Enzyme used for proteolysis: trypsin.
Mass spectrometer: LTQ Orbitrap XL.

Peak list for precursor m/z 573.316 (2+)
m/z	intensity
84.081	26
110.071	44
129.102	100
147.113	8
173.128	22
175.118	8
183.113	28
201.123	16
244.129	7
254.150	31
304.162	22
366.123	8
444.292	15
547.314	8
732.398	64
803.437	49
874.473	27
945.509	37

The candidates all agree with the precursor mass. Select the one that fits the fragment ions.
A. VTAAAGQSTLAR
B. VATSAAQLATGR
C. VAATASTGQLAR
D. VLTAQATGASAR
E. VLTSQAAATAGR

A, i.e. VTAAAGQSTLAR. The b and y ions that match come to 7 for A, 2 for B, 3 for C, 1 for D and 1 for E.

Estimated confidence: confident, 99%
Peak identities:
173.128: a2+
175.118: y1+
183.113: b2-H2O+
201.123: b2+
244.129: internal-TAA
254.150: b3-H2O+
547.314: y5+
732.398: y7+
803.437: y8+
874.473: y9+
945.509: y10+